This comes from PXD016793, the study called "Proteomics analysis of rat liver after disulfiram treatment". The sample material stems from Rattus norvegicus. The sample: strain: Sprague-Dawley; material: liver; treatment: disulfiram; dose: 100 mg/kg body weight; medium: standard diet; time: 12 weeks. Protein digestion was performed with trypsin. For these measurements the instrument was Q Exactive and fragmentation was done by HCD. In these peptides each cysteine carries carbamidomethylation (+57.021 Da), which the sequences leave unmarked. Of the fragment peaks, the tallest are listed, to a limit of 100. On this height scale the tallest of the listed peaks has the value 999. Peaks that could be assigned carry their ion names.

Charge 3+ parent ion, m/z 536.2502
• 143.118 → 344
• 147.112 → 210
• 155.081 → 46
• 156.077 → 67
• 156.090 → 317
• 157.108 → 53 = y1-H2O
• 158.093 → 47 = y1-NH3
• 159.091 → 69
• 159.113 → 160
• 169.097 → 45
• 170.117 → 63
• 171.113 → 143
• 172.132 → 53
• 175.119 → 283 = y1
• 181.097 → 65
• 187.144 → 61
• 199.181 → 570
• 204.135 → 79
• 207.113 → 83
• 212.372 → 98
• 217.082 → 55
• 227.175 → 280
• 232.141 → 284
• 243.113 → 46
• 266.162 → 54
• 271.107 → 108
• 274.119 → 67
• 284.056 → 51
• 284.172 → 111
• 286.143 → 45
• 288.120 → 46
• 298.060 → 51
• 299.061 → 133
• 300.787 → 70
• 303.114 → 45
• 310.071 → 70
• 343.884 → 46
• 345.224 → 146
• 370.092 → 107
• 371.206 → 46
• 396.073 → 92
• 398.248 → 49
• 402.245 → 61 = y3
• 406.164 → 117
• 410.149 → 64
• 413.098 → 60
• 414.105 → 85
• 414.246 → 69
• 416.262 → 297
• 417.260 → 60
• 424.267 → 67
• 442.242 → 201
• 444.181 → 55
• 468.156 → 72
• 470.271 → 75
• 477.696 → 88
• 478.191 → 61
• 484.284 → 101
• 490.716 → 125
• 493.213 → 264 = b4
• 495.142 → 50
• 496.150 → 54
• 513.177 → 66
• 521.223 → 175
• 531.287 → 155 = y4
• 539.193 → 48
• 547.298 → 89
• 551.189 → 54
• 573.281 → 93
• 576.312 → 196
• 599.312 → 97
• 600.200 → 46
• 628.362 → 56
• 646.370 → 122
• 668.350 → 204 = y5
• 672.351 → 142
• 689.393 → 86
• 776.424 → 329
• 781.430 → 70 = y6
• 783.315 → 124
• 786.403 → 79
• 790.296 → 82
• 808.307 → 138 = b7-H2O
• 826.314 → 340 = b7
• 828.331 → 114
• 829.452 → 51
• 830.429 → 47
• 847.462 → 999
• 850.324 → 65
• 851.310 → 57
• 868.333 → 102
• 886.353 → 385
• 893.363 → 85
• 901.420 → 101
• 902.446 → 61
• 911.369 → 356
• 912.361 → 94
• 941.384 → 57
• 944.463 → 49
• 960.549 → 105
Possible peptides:
* MPYTDAM[+15.9949]IHEVQR	weak, 60%
* M[+15.9949]PYTDAMIHEVQR	very weak, 30%
Same sequence; the site is what is uncertain.